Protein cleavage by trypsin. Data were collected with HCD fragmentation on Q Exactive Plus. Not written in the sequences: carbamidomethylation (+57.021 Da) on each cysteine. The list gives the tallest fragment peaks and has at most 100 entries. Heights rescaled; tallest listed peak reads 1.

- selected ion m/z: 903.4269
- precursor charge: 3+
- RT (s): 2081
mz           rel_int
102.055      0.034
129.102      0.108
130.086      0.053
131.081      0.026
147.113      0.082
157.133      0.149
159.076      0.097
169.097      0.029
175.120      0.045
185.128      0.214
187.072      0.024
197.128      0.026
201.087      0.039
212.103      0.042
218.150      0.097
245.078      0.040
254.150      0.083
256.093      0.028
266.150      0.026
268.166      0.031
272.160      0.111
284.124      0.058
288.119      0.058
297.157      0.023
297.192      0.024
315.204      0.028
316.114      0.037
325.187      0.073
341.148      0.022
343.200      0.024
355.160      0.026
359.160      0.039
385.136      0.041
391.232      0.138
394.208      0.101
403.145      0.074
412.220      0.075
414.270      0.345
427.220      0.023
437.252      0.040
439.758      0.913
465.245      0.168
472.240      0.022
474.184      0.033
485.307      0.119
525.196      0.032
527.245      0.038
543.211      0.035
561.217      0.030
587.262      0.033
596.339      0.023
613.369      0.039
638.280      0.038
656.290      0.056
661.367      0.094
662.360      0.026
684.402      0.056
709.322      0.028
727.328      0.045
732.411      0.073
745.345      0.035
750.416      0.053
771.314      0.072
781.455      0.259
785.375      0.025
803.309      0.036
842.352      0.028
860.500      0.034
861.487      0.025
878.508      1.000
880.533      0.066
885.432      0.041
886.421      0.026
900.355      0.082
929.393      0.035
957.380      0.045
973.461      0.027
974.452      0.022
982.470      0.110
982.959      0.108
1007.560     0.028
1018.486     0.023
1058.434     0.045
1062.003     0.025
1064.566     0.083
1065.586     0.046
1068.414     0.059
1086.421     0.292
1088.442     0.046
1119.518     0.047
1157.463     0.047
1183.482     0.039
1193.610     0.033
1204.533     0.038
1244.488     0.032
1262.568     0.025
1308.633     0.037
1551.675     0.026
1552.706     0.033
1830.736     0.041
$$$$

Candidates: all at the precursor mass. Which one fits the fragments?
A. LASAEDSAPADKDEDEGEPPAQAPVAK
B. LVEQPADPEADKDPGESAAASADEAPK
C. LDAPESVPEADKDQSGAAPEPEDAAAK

Best fit: A
Totals of matched b and y ions: 24 for A, 2 for B and 2 for C.

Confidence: 99%
Labelled peaks:
m/z 878.508: y_9
m/z 439.758: y_9(2+)
m/z 414.270: y_4
m/z 781.455: y_8
m/z 185.128: b_2
m/z 465.245: PPAQA internal
m/z 157.133: a_2
m/z 391.232: y_8(2+)
m/z 485.307: y_5
m/z 272.160: b_3
m/z 982.470: y_19(2+)
m/z 129.102: y_1-H2O
m/z 394.208: PPAQ internal
m/z 159.076: AS internal
m/z 218.150: y_2
m/z 254.150: b_3-H2O
m/z 1064.566: y_11
m/z 147.113: y_1
m/z 412.220: PADK internal
m/z 403.145: SAED internal
m/z 325.187: b_4-H2O
m/z 288.119: SAE internal
m/z 284.124: PAD internal
m/z 656.290: b_7-H2O
m/z 684.402: y_7
m/z 130.086: y_1-NH3
m/z 727.328: b_8-H2O
m/z 1830.736: b_18
m/z 245.078: ED internal
m/z 201.087: AE internal
m/z 613.369: y_6
m/z 527.245: PADKD internal
m/z 1308.633: y_13
m/z 316.114: AED internal
m/z 745.345: b_8
m/z 102.055: Imm-E
m/z 1552.706: y_15
m/z 1193.610: y_12
m/z 587.262: b_6
m/z 268.166: APV internal
m/z 169.097: AP internal
m/z 842.352: b_17-H2O(2+)
m/z 315.204: a_4
m/z 1007.560: y_10
m/z 973.461: y_19-H2O(2+)
m/z 131.081: AS-CO internal
m/z 355.160: APAD internal
m/z 197.128: PV internal
m/z 266.150: PPA internal
m/z 1262.568: y_25(2+)
m/z 861.487: y_9-NH3
m/z 187.072: AD internal
m/z 343.200: b_4
m/z 297.157: PAQ internal
m/z 596.339: y_6-NH3
m/z 472.240: b_5